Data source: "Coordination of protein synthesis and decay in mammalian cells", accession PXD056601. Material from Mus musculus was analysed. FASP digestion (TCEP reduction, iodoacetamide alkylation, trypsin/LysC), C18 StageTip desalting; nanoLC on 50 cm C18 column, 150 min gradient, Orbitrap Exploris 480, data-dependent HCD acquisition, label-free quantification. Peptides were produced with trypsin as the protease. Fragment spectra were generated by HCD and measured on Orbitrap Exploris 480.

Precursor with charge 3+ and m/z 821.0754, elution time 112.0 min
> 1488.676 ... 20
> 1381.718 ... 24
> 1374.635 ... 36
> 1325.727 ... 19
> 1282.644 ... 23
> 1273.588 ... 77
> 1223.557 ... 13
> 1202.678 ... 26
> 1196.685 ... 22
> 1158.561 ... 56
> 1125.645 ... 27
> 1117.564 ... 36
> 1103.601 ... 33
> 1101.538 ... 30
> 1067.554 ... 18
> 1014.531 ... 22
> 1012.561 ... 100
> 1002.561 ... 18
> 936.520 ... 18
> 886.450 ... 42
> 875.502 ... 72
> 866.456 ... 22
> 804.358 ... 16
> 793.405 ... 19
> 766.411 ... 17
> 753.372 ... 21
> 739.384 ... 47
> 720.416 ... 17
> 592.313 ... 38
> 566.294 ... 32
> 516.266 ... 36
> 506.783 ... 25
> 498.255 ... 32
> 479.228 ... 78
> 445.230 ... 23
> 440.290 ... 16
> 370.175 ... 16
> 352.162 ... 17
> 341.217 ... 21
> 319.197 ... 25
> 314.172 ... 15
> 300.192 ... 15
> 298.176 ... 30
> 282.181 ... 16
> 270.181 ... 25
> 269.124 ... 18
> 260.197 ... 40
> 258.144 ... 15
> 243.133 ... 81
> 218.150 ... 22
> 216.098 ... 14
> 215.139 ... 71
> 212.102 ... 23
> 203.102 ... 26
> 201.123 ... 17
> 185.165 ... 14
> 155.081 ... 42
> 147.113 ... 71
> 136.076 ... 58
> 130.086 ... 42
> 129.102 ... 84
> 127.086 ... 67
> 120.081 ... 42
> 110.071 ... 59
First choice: LELSVLYKEYAEDDNIYQQK
Confidence: 90%
Mods: none | Molecular formula: C111H169N25O38 | Monoisotopic mass: 2460.2060 Da | Mass error: -0.7 ppm | Explained intensity: 25% | Cleavages seen: 5 of 19 | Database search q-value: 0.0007 | From protein: Ubiquitin thioesterase OTUB1 (Otub1, Q7TQI3) | Species: Mus musculus | Precursor neutral mass: 2460.204 Da | Order not fixed by the main ion series: L1-E2, L3-Y10, A11-D14, N15-I16, Y17-Q19
Identified fragments:
> 1488.676 ... 20 ?
> 1381.718 ... 24 ?
> 1374.635 ... 36 ?
> 1325.727 ... 19 ?
> 1282.644 ... 23 ?
> 1273.588 ... 77 ?
> 1223.557 ... 13 y10
> 1202.678 ... 26 ?
> 1196.685 ... 22 ?
> 1158.561 ... 56 ?
> 1125.645 ... 27 ?
> 1117.564 ... 36 ?
> 1103.601 ... 33 ?
> 1101.538 ... 30 y18-NH3(2+)
> 1067.554 ... 18 ?
> 1014.531 ... 22 ?
> 1012.561 ... 100 ?
> 1002.561 ... 18 ?
> 936.520 ... 18 ?
> 886.450 ... 42 ?
> 875.502 ... 72 ?
> 866.456 ... 22 ?
> 804.358 ... 16 ?
> 793.405 ... 19 y6
> 766.411 ... 17 ?
> 753.372 ... 21 ?
> 739.384 ... 47 ?
> 720.416 ... 17 ?
> 592.313 ... 38 ?
> 566.294 ... 32 y4
> 516.266 ... 36 ?
> 506.783 ... 25 ?
> 498.255 ... 32 ?
> 479.228 ... 78 ?
> 445.230 ... 23 ?
> 440.290 ... 16 ?
> 370.175 ... 16 ?
> 352.162 ... 17 ?
> 341.217 ... 21 ?
> 319.197 ... 25 ?
> 314.172 ... 15 ?
> 300.192 ... 15 int(LSV)
> 298.176 ... 30 ?
> 282.181 ... 16 int(LSV-H2O)
> 270.181 ... 25 ?
> 269.124 ... 18 ?
> 260.197 ... 40 ?
> 258.144 ... 15 y2-NH3
> 243.133 ... 81 b2
> 218.150 ... 22 ?
> 216.098 ... 14 ?
> 215.139 ... 71 a2
> 212.102 ... 23 ?
> 203.102 ... 26 ?
> 201.123 ... 17 ?
> 185.165 ... 14 ?
> 155.081 ... 42 ?
> 147.113 ... 71 y1
> 136.076 ... 58 immonium Y
> 130.086 ... 42 y1-NH3
> 129.102 ... 84 y1-H2O
> 127.086 ... 67 ?
> 120.081 ... 42 ?
> 110.071 ... 59 ?
Another precursor seems to contribute: TTIEAIHGLMSQVIK/2 at m/z 820.95, with 203.102 b2 | 260.197 y2 | 445.230 b4 | 516.266 b5 | 766.411 b7 | 875.502 y8 | 936.520 b9 | 1012.561 y9 | 1067.554 b10 | 1125.645 y10 | 1196.685 y11 | 1282.644 b12 | 1325.727 y12 | 1381.718 b13